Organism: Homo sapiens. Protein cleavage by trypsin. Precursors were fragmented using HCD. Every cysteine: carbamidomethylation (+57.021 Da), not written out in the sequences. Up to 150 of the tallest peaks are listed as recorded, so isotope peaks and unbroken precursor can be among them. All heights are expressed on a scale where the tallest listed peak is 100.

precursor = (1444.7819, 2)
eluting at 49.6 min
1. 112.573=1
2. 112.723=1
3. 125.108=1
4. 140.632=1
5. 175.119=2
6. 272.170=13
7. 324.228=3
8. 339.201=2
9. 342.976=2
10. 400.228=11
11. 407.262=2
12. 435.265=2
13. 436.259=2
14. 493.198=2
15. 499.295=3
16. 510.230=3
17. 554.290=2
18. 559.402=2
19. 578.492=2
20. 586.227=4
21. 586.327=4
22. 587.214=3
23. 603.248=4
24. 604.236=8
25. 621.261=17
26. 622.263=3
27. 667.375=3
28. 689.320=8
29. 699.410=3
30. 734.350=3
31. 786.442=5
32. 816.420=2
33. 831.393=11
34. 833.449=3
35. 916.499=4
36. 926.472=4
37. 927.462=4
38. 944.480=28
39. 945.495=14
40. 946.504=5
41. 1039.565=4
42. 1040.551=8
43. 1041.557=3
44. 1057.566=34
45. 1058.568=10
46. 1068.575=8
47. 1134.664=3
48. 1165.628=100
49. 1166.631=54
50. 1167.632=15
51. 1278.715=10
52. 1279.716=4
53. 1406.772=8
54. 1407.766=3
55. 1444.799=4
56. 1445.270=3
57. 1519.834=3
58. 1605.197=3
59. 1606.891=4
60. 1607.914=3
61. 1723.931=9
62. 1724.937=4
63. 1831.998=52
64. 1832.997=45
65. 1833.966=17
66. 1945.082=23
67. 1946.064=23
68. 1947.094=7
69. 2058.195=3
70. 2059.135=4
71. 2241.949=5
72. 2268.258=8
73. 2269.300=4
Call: YGSGQQPLILPQSIQLPPGQSLSVGAPR
Certainty: high
Theoretical neutral mass: 2887.5556 Da
Error: -2.2 ppm
Bond coverage: 18 of 27
Protein match: Protein PRRC2B (PRRC2B, Q5JSZ5)
Organism: Homo sapiens
Identified fragments: y12 at 1165.628, y12 M+1 at 1166.631, y18 at 1831.998, y18 M+1 at 1832.997, b10 at 1057.566, b9 at 944.480, y19 at 1945.082, b6 at 621.261, y12 M+2 at 1167.632, y2 at 272.170, y4 at 400.228, b8 at 831.393, b10 M+1 at 1058.568, y13 at 1278.715, b16 at 1723.931, y11 at 1068.575, b6-17 at 604.236, y14 at 1406.772, b10-17 at 1040.551, y8 at 786.442, b9-18 at 926.472, b16 M+1 at 1724.937, b9-17 at 927.462, b10-18 at 1039.565, y6 at 586.327, b6-18 at 603.248, y13 M+1 at 1279.716, y18^2 at 916.499, y16 at 1606.891, int(PQSIQL) at 667.375, int(PLI) at 324.228, y5 at 499.295, y20 at 2058.195, b10-17 M+1 at 1041.557, y14 M+1 at 1407.766, y22^2 at 1134.664, b6 M+1 at 622.263, y15 at 1519.834, y7 at 699.410, int(QPL) at 339.201, b5 at 493.198, int(PQSIQ) at 554.290, y1 at 175.119